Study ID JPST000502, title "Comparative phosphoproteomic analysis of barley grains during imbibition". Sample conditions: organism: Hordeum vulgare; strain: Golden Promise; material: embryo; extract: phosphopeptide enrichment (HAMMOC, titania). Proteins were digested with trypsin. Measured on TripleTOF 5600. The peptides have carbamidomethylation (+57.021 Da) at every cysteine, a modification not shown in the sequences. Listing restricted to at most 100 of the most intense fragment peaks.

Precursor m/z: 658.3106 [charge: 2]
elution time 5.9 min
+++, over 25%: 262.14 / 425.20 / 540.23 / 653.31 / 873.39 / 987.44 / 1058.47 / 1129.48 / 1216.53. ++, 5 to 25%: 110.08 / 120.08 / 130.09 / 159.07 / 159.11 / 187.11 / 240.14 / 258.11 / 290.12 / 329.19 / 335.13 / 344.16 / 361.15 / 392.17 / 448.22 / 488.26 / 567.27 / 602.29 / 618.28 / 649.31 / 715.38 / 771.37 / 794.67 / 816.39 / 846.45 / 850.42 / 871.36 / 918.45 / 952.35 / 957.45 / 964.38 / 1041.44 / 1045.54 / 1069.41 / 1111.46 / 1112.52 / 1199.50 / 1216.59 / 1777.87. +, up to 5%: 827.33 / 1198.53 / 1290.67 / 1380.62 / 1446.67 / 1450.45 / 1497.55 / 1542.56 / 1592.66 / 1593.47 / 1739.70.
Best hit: VSAANGYIDYDK, 99%
Modifications: none | Elemental formula: C58H86N14O21 | Monoisotopic mass: 1314.6092 Da | Error: -1.9 ppm | Intensity explained: 57% | Bonds covered: 10 of 11
Marked peaks:
1058.47	y9
987.44	y8
540.23	y4
425.20	y3
1216.53	y11
653.31	y5
873.39	y7
262.14	y2
816.39	y6
240.14	b3-H2O
329.19	b4
335.13	int(NGY)
649.31	parent-H2O(2+)
344.16	int(SAAN)
448.22	int(NGYI)
1041.44	y9-NH3
130.09	y1-NH3
187.11	b2
1199.50	y11-NH3
1198.53	y11-H2O